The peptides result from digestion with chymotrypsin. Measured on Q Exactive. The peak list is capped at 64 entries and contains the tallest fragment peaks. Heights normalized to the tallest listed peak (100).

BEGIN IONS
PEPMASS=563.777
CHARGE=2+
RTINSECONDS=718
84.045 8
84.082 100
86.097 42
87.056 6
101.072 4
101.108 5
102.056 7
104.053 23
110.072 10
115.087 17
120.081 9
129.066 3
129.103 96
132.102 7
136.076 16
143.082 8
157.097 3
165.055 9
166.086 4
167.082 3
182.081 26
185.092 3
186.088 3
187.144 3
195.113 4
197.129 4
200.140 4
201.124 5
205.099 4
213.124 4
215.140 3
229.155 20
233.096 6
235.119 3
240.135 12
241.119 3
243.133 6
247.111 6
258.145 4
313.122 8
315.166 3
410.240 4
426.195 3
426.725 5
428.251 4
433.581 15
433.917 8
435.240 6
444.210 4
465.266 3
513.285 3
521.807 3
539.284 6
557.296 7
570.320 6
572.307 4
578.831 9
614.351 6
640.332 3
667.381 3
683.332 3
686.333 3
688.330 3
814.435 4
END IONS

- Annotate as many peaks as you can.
  84.045 Imm-E-H2O, 84.082 Imm-K-NH3, 86.097 Imm-L/I, 101.108 a_1, 102.056 Imm-E, 104.053 Imm-M, 136.076 Imm-Y, 182.081 y_1, 240.135 b_2-H2O, 241.119 b_2-NH3, 258.145 b_2, 313.122 y_2, 315.166 b_3, 426.195 b_4-H2O, 428.251 int(GEKL), 444.210 b_4, 572.307 b_5, 667.381 b_6-H2O, 814.435 b_7

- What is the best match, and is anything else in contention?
  KEGEKLEMY
How sure: almost certain, 99%
Close rivals: n/a

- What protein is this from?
  Large ribosomal subunit protein uL23 (rplW, A0A0K2G9I7), residues 86 to 94.

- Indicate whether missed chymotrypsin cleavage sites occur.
  1, namely after L6.